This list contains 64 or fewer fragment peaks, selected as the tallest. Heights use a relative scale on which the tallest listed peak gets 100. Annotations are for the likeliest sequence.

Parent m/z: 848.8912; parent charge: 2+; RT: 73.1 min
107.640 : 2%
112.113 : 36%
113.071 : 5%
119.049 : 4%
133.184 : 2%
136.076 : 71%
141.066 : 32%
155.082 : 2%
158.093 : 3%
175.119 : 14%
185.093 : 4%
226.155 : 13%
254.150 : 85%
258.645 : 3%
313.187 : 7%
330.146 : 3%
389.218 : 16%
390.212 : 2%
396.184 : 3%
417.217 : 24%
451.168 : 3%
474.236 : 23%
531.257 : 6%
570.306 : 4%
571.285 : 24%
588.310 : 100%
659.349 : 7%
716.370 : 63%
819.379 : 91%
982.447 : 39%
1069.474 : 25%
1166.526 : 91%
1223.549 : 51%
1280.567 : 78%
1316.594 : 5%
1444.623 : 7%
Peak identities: y1 175.119, y3 390.212, y5 588.310, y6 659.349, y7 716.370, y8 819.379, y9 982.447, y10 1069.474, y11 1166.526, y12 1223.549, y13 1280.567, b2 141.066, b3 254.150, b4 417.217, b5 474.236, b6 531.257, y1-NH3 158.093, y5-H2O 570.306, y5-NH3 571.285, a2 113.071, a3 226.155, a4 389.218, int. GP 155.082, int. PS 185.093, int. PSYC 451.168, imm. Y 136.076
Sequences that fit:
* [+26.0157]-GGLYGGPSYCGAPTSQR 0.40
Neutral mass: 1695.768 Da

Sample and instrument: Cleavage enzyme: trypsin. The measurements were made on Q Exactive HF.